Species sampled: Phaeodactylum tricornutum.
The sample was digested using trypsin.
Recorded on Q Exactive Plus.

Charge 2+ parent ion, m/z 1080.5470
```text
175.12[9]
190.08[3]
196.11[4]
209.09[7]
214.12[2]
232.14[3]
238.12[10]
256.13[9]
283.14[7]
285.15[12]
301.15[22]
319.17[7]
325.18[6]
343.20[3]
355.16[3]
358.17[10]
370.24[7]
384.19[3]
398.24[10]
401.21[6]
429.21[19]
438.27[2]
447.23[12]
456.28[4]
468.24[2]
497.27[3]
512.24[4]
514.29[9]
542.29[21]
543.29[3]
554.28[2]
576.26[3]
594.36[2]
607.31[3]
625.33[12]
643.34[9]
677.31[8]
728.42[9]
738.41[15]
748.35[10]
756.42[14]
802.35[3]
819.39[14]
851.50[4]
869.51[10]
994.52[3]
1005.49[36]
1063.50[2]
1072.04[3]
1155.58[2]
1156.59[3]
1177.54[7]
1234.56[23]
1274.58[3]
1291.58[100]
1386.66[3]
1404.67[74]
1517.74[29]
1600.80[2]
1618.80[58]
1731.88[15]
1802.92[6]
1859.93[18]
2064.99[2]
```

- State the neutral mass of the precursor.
  M = (m/z − 1.00728) × 2 = 2159.079 Da.

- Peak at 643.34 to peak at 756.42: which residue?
  For a gap of 113.08, the match is leucine or isoleucine (L/I), with residue mass 113.08.

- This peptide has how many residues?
  The peptide has 22 residues.

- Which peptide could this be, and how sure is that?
  [Carbamidomethyl]-DKGAITIIGGGDSVAATEQSGR (0.90)

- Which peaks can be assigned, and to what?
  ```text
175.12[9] y1
190.08[3] unknown
196.11[4] unknown
209.09[7] unknown
214.12[2] unknown
232.14[3] y2
238.12[10] unknown
256.13[9] unknown
283.14[7] b2-18
285.15[12] int(IGGG)
301.15[22] b2
319.17[7] y3
325.18[6] unknown
343.20[3] int(GAIT)
355.16[3] unknown
358.17[10] b3
370.24[7] int(KGAI)
384.19[3] unknown
398.24[10] unknown
401.21[6] a4
429.21[19] b4
438.27[2] unknown
447.23[12] y4
456.28[4] unknown
468.24[2] unknown
497.27[3] unknown
512.24[4] unknown
514.29[9] a5
542.29[21] b5
543.29[3] unknown
554.28[2] unknown
576.26[3] y5
594.36[2] unknown
607.31[3] unknown
625.33[12] b6-18
643.34[9] b6
677.31[8] y6
728.42[9] a7
738.41[15] b7-18
748.35[10] y7
756.42[14] b7
802.35[3] unknown
819.39[14] y8
851.50[4] b8-18
869.51[10] b8
994.52[3] y21(2+)
1005.49[36] y10
1063.50[2] unknown
1072.04[3] p-17(2+)
1155.58[2] b12
1156.59[3] b12 iso1
1177.54[7] y12
1234.56[23] y13
1274.58[3] unknown
1291.58[100] y14
1386.66[3] y15-18
1404.67[74] y15
1517.74[29] y16
1600.80[2] y17-18
1618.80[58] y17
1731.88[15] y18
1802.92[6] y19
1859.93[18] y20
2064.99[2] unknown
```

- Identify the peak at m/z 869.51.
  m/z 869.51 is assigned as b8, that is, the first 8 residues (DKGAITII), charge 1+.